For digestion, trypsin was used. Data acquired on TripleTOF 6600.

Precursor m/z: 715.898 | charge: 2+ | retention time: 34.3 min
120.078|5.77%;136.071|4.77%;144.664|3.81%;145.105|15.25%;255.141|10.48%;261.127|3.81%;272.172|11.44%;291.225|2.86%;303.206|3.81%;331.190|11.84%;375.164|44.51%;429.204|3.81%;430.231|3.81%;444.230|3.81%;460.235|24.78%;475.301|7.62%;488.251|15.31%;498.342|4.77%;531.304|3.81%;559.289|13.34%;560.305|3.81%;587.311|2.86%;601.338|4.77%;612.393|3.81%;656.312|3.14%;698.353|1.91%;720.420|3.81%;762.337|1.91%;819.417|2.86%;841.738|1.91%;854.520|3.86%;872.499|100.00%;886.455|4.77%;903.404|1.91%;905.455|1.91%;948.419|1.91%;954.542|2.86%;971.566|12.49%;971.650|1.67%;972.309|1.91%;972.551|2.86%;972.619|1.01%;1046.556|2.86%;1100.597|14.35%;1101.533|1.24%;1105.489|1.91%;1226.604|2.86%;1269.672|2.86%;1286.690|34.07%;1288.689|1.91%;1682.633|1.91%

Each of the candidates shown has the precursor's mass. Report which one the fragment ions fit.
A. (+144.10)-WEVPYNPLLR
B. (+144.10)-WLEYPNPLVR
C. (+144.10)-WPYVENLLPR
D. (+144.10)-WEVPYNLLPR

D = (+144.10)-WEVPYNLLPR.

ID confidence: confident, 99%
Explained peaks: 272.172: y2, 498.342: y4, 612.393: y5, 872.499: y7, 971.566: y8, 1100.597: y9, 331.190: b1, 460.235: b2, 559.289: b3, 819.417: b5, 1046.556: b7, 255.141: y2-NH3, 954.542: y8-NH3, 531.304: a3, 261.127: internal PY, 375.164: internal PYN, 488.251: internal PYNL, 601.338: internal PYNLL